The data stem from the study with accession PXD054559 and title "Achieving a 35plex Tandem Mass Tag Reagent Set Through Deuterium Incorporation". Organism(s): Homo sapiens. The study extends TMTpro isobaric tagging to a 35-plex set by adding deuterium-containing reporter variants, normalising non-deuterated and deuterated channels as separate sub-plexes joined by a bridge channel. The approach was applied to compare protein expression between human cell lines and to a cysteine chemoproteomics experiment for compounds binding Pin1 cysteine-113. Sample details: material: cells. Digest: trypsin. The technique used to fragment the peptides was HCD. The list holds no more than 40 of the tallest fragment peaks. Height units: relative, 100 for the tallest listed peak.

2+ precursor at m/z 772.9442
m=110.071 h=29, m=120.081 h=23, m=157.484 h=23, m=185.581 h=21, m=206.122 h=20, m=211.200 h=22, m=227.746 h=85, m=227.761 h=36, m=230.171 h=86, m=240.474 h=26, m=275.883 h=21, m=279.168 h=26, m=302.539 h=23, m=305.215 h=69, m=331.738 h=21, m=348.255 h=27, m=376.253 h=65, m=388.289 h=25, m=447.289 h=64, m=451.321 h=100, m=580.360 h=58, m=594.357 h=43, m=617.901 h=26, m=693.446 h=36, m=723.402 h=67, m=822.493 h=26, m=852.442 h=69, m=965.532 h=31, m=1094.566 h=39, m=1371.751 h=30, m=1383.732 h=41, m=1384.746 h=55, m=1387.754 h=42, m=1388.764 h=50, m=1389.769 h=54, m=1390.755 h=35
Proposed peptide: (+304.21)-AAFEELEK(+304.21)
Match probability: 99%
Close rivals: none
Modified residues: a TMTpro tag on the N-terminus and a TMTpro tag on K8
Monoisotopic mass: 1543.8743 Da
Precursor error: -0.3 ppm
Neutral mass: 1543.874 Da
Stretches of unproven order: none
Annotated peaks:
m=110.071 h=29 [n/a], m=120.081 h=23 [imm(F)], m=157.484 h=23 [n/a], m=185.581 h=21 [n/a], m=206.122 h=20 [n/a], m=211.200 h=22 [n/a], m=227.746 h=85 [n/a], m=227.761 h=36 [n/a], m=230.171 h=86 [n/a], m=240.474 h=26 [n/a], m=275.883 h=21 [n/a], m=279.168 h=26 [n/a], m=302.539 h=23 [n/a], m=305.215 h=69 [whole tag], m=331.738 h=21 [n/a], m=348.255 h=27 [a1], m=376.253 h=65 [b1], m=388.289 h=25 [n/a], m=447.289 h=64 [b2], m=451.321 h=100 [y1], m=580.360 h=58 [y2], m=594.357 h=43 [b3], m=617.901 h=26 [n/a], m=693.446 h=36 [y3], m=723.402 h=67 [b4], m=822.493 h=26 [y4], m=852.442 h=69 [b5], m=965.532 h=31 [b6], m=1094.566 h=39 [b7], m=1371.751 h=30 [n/a], m=1383.732 h=41 [n/a], m=1384.746 h=55 [n/a], m=1387.754 h=42 [n/a], m=1388.764 h=50 [n/a], m=1389.769 h=54 [n/a], m=1390.755 h=35 [n/a]